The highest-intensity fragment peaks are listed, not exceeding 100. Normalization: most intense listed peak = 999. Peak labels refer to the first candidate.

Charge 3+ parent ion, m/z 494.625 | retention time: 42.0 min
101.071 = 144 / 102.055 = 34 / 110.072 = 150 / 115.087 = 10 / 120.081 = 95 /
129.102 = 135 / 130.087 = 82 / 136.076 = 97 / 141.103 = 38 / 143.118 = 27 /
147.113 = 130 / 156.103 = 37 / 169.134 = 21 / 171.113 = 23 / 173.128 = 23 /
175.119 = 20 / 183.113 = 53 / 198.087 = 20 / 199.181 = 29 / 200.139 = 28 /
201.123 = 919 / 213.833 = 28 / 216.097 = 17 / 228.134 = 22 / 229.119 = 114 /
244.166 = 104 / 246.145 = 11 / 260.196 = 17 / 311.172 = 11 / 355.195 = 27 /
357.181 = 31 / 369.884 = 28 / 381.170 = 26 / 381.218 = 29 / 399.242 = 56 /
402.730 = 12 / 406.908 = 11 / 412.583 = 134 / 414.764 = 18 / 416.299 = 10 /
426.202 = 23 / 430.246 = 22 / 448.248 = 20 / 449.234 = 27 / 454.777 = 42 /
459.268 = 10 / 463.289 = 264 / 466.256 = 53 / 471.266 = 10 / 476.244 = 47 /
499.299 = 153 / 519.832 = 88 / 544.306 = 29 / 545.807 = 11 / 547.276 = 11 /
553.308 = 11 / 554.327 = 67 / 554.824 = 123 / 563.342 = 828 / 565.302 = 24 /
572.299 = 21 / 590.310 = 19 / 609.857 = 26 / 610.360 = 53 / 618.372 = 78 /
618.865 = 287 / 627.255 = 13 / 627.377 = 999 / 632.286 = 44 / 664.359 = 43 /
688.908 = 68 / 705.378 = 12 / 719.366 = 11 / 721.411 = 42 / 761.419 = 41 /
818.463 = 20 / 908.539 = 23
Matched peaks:
- y1, 147.113
- y3, 416.299
- y7²⁺, 414.764
- y8²⁺, 463.289
- y9²⁺, 519.832
- y10²⁺, 563.342
- y11²⁺, 627.377
- b2, 229.119
- b3, 357.181
- y1-H2O, 129.102
- y1-NH3, 130.087
- y3-NH3²⁺, 200.139
- y8-NH3, 908.539
- y8-NH3²⁺, 454.777
- y11-H2O²⁺, 618.372
- y11-NH3²⁺, 618.865
- b4-H2O, 426.202
- a2, 201.123
- internal-QS-H2O, 198.087
- internal-QS, 216.097
- Imm-Q, 101.071
Peptide matches:
  DIQSLPRNAALRK, probability 99%
Modified residues: none | Calculated mass: 1480.8474 Da | Cleavages seen: 7 of 12 | Observed mass: 1480.853 Da | Order not shown by the fragments: D1-I2, R7-A10, L11-R12

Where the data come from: The sample was obtained from Mus musculus. Recorded for this sample: strain: C57BL/10J; extract: SDS lysate, MED FASP LysC and trypsin digest. Enzyme: trypsin. The fragmentation method was HCD, and the measurements were made on Q Exactive HF.